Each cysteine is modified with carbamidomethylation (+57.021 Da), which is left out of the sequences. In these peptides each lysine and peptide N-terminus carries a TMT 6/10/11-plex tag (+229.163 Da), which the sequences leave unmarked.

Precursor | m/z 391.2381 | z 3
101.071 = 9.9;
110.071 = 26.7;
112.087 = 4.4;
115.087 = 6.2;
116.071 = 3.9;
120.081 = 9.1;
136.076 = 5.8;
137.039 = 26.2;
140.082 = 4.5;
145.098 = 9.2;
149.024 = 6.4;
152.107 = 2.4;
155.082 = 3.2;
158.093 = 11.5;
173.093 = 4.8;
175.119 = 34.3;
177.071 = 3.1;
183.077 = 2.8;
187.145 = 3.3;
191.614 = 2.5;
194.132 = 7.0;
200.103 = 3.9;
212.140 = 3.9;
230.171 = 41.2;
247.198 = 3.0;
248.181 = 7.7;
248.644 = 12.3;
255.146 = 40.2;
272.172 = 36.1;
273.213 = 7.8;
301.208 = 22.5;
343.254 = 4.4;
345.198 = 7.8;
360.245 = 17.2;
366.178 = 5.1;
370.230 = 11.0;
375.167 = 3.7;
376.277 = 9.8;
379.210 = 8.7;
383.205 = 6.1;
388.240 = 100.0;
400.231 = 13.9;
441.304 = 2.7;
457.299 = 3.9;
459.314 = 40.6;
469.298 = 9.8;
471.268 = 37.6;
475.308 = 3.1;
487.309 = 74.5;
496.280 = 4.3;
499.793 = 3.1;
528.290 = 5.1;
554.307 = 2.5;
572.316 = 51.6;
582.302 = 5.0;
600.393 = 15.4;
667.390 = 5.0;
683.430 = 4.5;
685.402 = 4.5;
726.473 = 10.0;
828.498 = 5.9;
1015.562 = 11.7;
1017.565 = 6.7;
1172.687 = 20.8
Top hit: ASVLTAQPR - 0.99
Modified residues: only the fixed ones | Chemical formula: C48[13C]4H91N14[15N]O15 | Theoretical neutral mass: 1170.6924 Da | Mass error: +0.1 ppm | Intensity explained: 71% | Backbone bonds with an ion: 8 of 8 | Order taken from the database: none
Matched peaks: 175.119 is y1; 272.172 is y2; 400.231 is y3; 471.268 is y4; 572.316 is y5; 685.402 is y6; 301.208 is b1; 388.240 is b2; 487.309 is b3; 600.393 is b4; 158.093 is y1-NH3; 255.146 is y2-NH3; 383.205 is y3-NH3; 554.307 is y5-H2O; 667.390 is y6-H2O; 370.230 is b2-H2O; 469.298 is b3-H2O; 683.430 is b5-H2O; 273.213 is a1; 360.245 is a2; 459.314 is a3; 145.098 is int TA-CO; 155.082 is int TA-H2O; 173.093 is int TA; 200.103 is int AQ; 101.071 is Imm-Q; 112.087 is Imm-R-NH3; 230.171 is cleaved tag

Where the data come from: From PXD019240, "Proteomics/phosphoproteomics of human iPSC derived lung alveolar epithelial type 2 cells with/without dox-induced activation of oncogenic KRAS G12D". The sample was sourced from Homo sapiens. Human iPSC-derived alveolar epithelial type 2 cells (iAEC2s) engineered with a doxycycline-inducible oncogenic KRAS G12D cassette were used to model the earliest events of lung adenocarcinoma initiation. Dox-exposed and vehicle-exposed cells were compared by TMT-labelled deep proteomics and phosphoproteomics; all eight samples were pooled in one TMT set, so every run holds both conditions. Sample details: strain: iPSC line with NKX2-1 GFP and SFTPC tdTomato reporters; material: iPSC-derived alveolar epithelial type 2 cells; genotype: doxycycline-inducible KRAS G12D in AAVS1; extract: whole proteome; tmt mix: doxycycline vs vehicle. Proteolysis was carried out with trypsin. Measured on Q Exactive HF-X. Processing: isotope clusters collapsed and converted to charge 1; other peaks left as measured.